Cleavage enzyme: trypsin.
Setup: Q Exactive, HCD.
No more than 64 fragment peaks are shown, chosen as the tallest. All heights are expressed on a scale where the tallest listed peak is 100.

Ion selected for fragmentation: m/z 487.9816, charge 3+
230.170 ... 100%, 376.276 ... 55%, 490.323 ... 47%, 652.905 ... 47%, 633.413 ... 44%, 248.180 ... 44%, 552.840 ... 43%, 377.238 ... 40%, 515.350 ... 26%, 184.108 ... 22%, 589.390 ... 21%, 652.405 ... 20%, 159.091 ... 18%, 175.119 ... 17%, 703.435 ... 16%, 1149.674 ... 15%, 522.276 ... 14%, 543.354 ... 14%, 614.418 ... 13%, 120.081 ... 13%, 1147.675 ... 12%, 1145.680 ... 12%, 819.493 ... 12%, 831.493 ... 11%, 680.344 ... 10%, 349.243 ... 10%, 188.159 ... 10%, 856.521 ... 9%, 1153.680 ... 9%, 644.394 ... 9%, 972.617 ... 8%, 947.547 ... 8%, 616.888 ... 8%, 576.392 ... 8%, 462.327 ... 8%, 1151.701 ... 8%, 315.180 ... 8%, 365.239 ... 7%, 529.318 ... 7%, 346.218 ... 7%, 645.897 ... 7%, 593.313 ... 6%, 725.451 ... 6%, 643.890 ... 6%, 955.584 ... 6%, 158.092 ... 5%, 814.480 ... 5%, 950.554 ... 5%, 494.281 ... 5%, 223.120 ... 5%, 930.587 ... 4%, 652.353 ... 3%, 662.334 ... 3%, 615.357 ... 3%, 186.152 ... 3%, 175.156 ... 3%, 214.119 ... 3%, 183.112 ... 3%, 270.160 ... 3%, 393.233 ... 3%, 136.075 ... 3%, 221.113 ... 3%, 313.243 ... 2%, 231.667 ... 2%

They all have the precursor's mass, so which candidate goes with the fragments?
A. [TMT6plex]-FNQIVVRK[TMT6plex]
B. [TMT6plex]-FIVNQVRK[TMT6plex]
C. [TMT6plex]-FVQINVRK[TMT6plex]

Selected: B, [TMT6plex]-FIVNQVRK[TMT6plex]. b and y ions matched to peaks: 4 for A, 8 for B and 4 for C.

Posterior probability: 99%
Fragment ions: 120.081 F immonium | 230.170 tag ion | 349.243 a1 | 376.276 y1 | 377.238 b1 | 462.327 a2 | 490.323 b2 | 515.350 y2-NH3 | 543.354 y7++ | 589.390 b3 | 614.418 y3-NH3 | 703.435 b4 | 831.493 b5 | 856.521 y5-NH3 | 955.584 y6-NH3 | 972.617 y6